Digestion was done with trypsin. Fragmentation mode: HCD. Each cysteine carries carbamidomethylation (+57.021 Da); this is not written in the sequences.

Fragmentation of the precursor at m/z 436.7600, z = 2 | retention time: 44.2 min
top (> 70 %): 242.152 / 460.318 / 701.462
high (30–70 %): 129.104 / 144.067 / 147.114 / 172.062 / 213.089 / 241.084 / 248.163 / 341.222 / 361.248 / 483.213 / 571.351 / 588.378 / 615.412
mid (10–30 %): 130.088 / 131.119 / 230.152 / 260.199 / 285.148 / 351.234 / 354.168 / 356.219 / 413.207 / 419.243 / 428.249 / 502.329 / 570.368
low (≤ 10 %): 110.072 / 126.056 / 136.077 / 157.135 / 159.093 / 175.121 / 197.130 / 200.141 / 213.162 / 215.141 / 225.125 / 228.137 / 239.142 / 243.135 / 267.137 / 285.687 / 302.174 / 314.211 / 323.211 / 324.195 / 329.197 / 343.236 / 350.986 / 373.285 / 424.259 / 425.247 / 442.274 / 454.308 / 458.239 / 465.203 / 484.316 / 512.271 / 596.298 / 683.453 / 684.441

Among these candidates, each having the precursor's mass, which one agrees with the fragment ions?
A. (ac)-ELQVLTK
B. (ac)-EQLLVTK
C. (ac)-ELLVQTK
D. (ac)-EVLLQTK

Final answer: A, (ac)-ELQVLTK.

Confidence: 99%
Ion assignments: {"y1-H2O": 129.104, "y1-NH3": 130.088, "a1": 144.067, "y1": 147.114, "b1": 172.062, "LT-H2O internal": 197.130, "QV-CO internal": 200.141, "VL internal": 213.162, "LT internal": 215.141, "QV internal": 228.137, "y2-H2O": 230.152, "LQ internal": 242.152, "y2": 248.163, "b2-H2O": 267.137, "b2": 285.148, "y5-H2O 2+": 285.687, "VLT internal": 314.211, "LQV internal": 341.222, "y3-H2O": 343.236, "y6 2+": 351.234, "y3": 361.248, "b3": 413.207, "parent-NH3 2+": 428.249, "LQVL internal": 454.308, "y4": 460.318, "y5-H2O": 570.368, "y5-NH3": 571.351, "y5": 588.378, "y6-H2O": 683.453, "y6-NH3": 684.441, "y6": 701.462}